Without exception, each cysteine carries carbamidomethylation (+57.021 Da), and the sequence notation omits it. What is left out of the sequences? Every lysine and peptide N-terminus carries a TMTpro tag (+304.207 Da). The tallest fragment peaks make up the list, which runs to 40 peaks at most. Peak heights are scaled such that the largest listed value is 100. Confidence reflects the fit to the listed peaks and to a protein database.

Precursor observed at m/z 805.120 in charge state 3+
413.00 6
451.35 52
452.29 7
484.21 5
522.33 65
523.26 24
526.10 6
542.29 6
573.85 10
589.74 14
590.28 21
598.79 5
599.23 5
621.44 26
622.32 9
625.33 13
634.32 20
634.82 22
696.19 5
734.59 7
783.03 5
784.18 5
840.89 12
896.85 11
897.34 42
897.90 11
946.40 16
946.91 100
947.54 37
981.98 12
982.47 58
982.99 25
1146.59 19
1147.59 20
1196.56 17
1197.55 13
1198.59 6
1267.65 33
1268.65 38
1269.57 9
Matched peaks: {"451.35": "y1 +K", "522.33": "y2 +A", "621.44": "y3 +V", "734.59": "y4 +L", "1146.59": "y8", "573.85": "y8 2+", "982.99": "y16 2+", "982.47": "b7", "542.29": "b8 2+ +T", "1196.56": "b9 +L", "598.79": "b9 2+", "1267.65": "b10 +A", "634.82": "b10 2+", "840.89": "b14 2+", "897.34": "b15 2+ +L", "946.91": "b16 2+ +V", "981.98": "b17 2+ +A", "589.74": "b9-H2O 2+", "625.33": "b10-H2O 2+", "452.29": "y1 13C", "523.26": "y2 13C", "622.32": "y3 13C", "1197.55": "b9 13C"}
Putative peptide: SGIFSGETLAPDAELVAK
Confidence in the match: 90%
Next best: none
PTMs: only the fixed ones | Chemical formula: C96[13C]14H179N21[15N]4O34 | Explained intensity: 72% | Protein match: Carbamoyl phosphate synthase small chain (carA, A0A291Q454) | Organism: Streptomyces formicae | Precursor neutral mass: 2412.338 Da

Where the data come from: The biological source of the sample is Streptomyces formicae. Sample conditions: material: whole-cell biomass; medium: SFM agar; time: 5 days growth. Proteolysis: trypsin. The measurements used Orbitrap Eclipse as the mass spectrometer and CID for fragmentation. Expect fragment mass errors of up to 0.5 m/z.